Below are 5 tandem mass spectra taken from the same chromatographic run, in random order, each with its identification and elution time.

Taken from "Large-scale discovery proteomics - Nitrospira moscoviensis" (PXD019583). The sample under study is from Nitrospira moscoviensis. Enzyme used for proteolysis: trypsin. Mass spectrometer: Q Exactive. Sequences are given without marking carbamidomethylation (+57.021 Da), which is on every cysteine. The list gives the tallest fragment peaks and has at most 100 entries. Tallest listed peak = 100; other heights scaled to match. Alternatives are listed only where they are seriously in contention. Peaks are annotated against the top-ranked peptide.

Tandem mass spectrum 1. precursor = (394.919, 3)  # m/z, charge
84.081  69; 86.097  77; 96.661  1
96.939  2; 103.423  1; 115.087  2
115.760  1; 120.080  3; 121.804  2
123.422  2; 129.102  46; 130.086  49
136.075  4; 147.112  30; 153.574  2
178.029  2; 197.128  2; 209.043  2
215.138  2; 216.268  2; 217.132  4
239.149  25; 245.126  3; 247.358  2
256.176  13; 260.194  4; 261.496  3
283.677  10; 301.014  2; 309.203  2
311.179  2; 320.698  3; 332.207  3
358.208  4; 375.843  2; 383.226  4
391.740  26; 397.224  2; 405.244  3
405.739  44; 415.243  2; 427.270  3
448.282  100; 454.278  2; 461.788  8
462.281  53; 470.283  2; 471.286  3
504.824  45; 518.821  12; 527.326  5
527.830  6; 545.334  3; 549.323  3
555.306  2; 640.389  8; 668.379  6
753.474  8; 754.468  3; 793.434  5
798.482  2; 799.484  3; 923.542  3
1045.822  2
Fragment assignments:
147.112 → y1 +K
260.194 → y2 +I
309.203 → y5 2+ +PFL
256.176 → b2 +VR
283.677 → b5 2+ +PGR
332.207 → b6 2+ +P
405.739 → b7 2+ +F
462.281 → b8 2+ +L
518.821 → b9 2+ +I
129.102 → y1-H2O
130.086 → y1-NH3
239.149 → b2-NH3
120.080 → b2-NH3 2+
549.323 → b5-NH3
397.224 → b7-NH3 2+
217.132 → int. PF-CO
245.126 → int. PF
311.179 → int. RPG
358.208 → int. PFL
84.081 → imm. K-NH3
86.097 → imm. L/I
Suggested sequence: VRPGRPFLIK, 99%
Eluted at 28.8 min

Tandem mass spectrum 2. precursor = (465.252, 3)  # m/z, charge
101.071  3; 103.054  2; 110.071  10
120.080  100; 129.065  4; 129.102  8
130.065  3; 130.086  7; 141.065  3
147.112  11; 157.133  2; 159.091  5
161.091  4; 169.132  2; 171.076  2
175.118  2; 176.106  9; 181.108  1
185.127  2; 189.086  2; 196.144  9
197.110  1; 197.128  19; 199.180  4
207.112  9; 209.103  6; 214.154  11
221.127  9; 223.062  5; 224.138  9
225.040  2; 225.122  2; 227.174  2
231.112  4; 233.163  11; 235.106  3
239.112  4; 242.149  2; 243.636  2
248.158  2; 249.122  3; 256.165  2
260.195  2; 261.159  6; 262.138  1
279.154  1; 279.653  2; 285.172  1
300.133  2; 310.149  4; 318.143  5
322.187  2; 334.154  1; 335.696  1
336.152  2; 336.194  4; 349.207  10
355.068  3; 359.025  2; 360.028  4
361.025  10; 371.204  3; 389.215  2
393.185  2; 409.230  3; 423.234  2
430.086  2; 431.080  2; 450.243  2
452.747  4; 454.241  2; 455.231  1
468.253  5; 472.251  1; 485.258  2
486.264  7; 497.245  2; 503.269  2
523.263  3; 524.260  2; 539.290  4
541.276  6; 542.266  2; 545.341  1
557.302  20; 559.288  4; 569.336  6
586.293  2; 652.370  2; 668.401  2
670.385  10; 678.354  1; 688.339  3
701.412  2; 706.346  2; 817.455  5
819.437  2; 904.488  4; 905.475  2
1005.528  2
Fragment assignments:
147.112 → y1 +K
248.158 → y2 +T
349.207 → y3 +T
486.264 → y4 +H
243.636 → y4 2+
557.302 → y5 +A
279.154 → y5 2+
670.385 → y6 +I
335.696 → y6 2+
817.455 → y7 +F
409.230 → y7 2+
904.488 → y8 +S
452.747 → y8 2+
1005.528 → y9 +T
503.269 → y9 2+
242.149 → b2 +QL
389.215 → b3 +F
129.102 → y1-H2O
130.086 → y1-NH3
468.253 → y4-H2O
539.290 → y5-H2O
652.370 → y6-H2O
224.138 → b2-H2O
225.122 → b2-NH3
371.204 → b3-H2O
472.251 → b4-H2O
559.288 → b5-H2O
706.346 → b6-H2O
819.437 → b7-H2O
101.071 → a1
214.154 → a2
157.133 → int. IA-CO
161.091 → int. TS-CO
171.076 → int. TS-H2O
181.108 → int. AH-CO
185.127 → int. IA
189.086 → int. TS
207.112 → int. SF-CO
209.103 → int. AH
221.127 → int. FT-CO
231.112 → int. FT-H2O
233.163 → int. LF-CO
235.106 → int. SF
239.112 → int. HT
249.122 → int. FT
261.159 → int. LF
310.149 → int. AHT
318.143 → int. FTS-H2O
322.187 → int. IAH
336.152 → int. FTS
423.234 → int. IAHT
110.071 → imm. H
120.080 → imm. F
Suggested sequence: QLFTSFIAHTTK, 99%
Eluted at 55.3 min

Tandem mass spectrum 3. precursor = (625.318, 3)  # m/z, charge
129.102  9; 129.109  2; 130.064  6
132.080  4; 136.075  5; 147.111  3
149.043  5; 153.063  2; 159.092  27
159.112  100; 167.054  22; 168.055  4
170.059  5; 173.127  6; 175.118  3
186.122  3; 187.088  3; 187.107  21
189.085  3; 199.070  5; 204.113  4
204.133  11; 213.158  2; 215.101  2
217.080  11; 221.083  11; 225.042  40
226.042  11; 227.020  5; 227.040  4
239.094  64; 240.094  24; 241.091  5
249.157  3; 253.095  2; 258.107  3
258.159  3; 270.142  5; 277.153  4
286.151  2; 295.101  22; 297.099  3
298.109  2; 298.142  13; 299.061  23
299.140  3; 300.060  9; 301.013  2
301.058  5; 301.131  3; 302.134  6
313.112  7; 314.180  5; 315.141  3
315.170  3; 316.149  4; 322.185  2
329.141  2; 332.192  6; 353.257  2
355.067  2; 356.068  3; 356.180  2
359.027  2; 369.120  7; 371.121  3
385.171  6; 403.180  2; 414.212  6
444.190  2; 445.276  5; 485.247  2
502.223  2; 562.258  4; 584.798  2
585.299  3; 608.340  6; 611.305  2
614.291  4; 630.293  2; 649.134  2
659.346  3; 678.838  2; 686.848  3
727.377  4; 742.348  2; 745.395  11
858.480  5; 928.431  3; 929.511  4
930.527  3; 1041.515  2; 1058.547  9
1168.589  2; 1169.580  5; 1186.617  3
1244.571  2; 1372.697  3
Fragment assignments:
147.111 → y1 +K
204.133 → y2 +G
332.192 → y3 +Q
445.276 → y4 +I
608.340 → y5 +Y
745.395 → y6 +H
858.480 → y7 +L
929.511 → y8 +A
1058.547 → y9 +E
1186.617 → y10 +Q
1372.697 → y11 +W
686.848 → y11 2+
187.107 → b2 +SV
302.134 → b3 +D
403.180 → b4 +T
129.102 → y1-H2O
186.122 → y2-H2O
314.180 → y3-H2O
315.170 → y3-NH3
1041.515 → y9-NH3
1168.589 → y10-H2O
1169.580 → y10-NH3
584.798 → y10-H2O 2+
585.299 → y10-NH3 2+
727.377 → y12-H2O 2+
385.171 → b4-H2O
159.112 → a2
316.149 → int. VDT
322.185 → int. ALH
329.141 → int. QEA
414.212 → int. VWQ
485.247 → int. ALHY
502.223 → int. DTVW
136.075 → imm. Y
159.092 → imm. W
Suggested sequence: SVDTVWQEALHYIQGK, 99%
Eluted at 100.5 min

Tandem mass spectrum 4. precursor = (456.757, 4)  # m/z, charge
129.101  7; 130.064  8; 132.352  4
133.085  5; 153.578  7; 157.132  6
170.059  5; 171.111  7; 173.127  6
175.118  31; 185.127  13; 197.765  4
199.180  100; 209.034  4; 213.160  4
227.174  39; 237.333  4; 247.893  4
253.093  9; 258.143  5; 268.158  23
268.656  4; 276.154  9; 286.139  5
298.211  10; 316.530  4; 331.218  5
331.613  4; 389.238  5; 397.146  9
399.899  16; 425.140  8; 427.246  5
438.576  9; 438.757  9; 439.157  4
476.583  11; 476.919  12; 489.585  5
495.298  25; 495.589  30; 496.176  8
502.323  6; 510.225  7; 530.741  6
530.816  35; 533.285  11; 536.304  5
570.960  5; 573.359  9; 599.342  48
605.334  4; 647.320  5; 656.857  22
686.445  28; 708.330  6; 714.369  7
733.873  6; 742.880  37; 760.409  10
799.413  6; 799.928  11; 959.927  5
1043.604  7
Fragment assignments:
175.118 → y1 +R
331.218 → y2 +R
268.158 → y4 2+ +GF
438.757 → y7 2+ +VLE
495.298 → y8 2+ +L
530.816 → y9 2+ +A
599.342 → y10 2+ +H
399.899 → y10 3+
656.857 → y11 2+ +D
714.369 → y12 2+ +D
476.583 → y12 3+
742.880 → y13 2+ +G
495.589 → y13 3+
799.413 → y14 2+ +L
533.285 → y14 3+
227.174 → b2 +IL
647.320 → y5-NH3
760.409 → y6-NH3
1043.604 → y9-NH3
733.873 → y13-H2O 2+
199.180 → a2
157.132 → int. AL-CO
171.111 → int. LG
185.127 → int. AL
213.160 → int. LV
253.093 → int. DH
286.139 → int. LGD
425.140 → int. GDDH
439.157 → int. DDHA
476.919 → y12 3+ 13C
Suggested sequence: ILLGDDHALVLEGFRR, 99%
Likely co-fragmented peptide: LLLALIEK/2 at m/z 456.81, with y2 276.154, y3 389.238, y4 502.323, y5 573.359, y6 686.445
Eluted at 68.4 min

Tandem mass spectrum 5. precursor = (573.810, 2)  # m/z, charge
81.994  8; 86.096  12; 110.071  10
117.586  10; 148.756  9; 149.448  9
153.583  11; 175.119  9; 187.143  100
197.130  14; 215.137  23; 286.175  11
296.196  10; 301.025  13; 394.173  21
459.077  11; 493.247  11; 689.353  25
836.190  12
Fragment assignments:
394.173 → y3 +CSK
493.247 → y4 +V
689.353 → y6 +PV
215.137 → b2 +TI
286.175 → b3 +A
197.130 → b2-H2O
187.143 → a2
296.196 → int. PVV
86.096 → imm. L/I
Suggested sequence: TIAATPVVCSK, 99%
Eluted at 27.1 min